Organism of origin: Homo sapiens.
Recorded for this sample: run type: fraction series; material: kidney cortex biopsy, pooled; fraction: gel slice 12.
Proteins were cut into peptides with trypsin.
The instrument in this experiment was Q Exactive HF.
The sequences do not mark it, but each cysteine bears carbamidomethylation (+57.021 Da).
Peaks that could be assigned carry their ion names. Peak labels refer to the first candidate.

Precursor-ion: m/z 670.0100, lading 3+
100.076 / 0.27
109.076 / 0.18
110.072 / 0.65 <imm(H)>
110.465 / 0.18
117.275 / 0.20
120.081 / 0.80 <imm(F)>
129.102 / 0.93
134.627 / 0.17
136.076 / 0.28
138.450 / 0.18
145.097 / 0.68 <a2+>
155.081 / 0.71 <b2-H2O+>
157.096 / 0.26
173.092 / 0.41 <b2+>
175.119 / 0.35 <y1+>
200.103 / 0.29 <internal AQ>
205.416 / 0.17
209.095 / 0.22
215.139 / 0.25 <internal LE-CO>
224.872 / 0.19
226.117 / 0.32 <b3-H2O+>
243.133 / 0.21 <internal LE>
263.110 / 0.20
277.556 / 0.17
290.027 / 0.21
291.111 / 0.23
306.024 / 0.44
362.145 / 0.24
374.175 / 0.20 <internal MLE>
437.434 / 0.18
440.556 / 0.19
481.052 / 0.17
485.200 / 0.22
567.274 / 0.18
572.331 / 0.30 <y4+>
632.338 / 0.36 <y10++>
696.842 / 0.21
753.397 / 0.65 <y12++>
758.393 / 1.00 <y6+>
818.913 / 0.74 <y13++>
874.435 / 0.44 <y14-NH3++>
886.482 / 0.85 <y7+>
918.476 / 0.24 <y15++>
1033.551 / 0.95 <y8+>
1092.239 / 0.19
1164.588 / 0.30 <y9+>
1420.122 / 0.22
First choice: ATAQMLEVMFKGEIFHR
Posterior probability: 0.99
Modifications: none
Chemical formula: C90H142N24O24S2
Matched intensity: 63%
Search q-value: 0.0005
Protein match: Lipopolysaccharide-binding protein (LBP, P18428)
Residues: 238-254
Taxon: Homo sapiens
Neutral mass: 2007.008 Da
Residues the ladder does not order: A1-T2, A3-Q4, L6-E7, G12-E13, I14-H16